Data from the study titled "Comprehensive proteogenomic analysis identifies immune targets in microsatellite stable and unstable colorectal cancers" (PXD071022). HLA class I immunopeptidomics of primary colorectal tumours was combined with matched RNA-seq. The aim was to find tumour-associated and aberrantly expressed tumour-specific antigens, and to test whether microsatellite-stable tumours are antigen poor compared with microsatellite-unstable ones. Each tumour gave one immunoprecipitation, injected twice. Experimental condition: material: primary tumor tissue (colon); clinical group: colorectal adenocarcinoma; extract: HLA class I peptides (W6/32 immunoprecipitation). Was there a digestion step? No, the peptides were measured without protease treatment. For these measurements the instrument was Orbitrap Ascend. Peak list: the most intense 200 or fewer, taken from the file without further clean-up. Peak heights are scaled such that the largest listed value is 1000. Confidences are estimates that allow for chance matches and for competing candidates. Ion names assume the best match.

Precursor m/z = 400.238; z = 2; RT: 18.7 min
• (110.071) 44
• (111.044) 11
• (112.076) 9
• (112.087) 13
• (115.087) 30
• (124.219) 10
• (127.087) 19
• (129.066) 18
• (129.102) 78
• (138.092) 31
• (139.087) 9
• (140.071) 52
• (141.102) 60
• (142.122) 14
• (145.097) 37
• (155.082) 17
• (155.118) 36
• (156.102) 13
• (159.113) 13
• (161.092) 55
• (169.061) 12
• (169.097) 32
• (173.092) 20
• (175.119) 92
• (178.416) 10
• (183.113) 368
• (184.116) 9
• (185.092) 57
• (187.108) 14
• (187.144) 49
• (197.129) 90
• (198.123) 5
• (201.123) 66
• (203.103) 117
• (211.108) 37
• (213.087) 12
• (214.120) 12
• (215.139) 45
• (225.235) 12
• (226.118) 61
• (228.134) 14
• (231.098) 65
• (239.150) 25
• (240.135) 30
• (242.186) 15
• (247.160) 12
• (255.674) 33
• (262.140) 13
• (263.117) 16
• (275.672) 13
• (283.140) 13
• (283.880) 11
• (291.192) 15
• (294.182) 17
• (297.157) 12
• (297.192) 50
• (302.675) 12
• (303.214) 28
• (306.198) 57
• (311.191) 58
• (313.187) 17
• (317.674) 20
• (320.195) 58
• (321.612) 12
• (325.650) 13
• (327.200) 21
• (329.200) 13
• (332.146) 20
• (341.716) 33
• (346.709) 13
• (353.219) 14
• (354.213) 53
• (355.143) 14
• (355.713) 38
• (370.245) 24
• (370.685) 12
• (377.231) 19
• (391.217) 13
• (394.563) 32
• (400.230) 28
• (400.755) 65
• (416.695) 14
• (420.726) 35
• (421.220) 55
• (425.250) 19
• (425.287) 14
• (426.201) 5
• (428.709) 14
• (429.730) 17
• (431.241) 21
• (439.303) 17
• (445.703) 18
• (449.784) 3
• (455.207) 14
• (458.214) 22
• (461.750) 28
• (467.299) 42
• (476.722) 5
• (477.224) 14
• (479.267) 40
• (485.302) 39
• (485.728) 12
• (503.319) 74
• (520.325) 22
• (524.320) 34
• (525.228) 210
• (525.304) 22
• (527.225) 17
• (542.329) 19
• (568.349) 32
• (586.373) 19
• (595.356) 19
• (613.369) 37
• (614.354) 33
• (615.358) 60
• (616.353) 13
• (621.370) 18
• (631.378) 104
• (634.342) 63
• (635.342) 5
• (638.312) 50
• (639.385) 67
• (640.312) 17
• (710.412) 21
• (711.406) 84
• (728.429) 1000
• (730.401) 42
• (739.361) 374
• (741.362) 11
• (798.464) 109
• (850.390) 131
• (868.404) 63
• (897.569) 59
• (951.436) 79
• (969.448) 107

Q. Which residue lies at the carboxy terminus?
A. Alanine, written A.

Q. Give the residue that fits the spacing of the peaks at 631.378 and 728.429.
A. Measured gap 97.051 versus residue mass 97.053: a match to proline (P).

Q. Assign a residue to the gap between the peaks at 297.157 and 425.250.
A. It works out to 128.093, which fits lysine (K) (residue mass 128.095).

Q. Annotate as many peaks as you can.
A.
- y7+, 728.429
- y6+, 631.378
- y7-NH3+, 711.406
- y5+, 503.319
- b6+, 639.385
- a2+, 141.102
- b6-H2O++, 311.191
- b6++, 320.195
- y2+, 161.092
- internal PQK, 354.213
- internal PQKI, 467.299
- b7++, 355.713
- y6-H2O+, 613.369
- y6-NH3+, 614.354
- internal PQKIT, 568.349
- b2+, 169.097
- internal QKI, 370.245
- b5-H2O+, 520.325
- b7+, 710.412
- b4+, 425.250
- b6-H2O+, 621.370
- b7-H2O++, 346.709
- y3+, 262.140
- b3+, 297.157

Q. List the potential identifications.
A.
  APQKITAA (confidence 99%)

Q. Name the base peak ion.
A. m/z: 728.429 | Ion: y7+ | Description: the last 7 residues (PQKITAA), charge 1+

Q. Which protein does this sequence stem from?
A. Integrin alpha-X (ITGAX, P20702), residues 53 to 60.

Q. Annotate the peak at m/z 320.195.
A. m/z 320.195 is labelled b6++, which refers to the first 6 residues (APQKIT), charge 2+.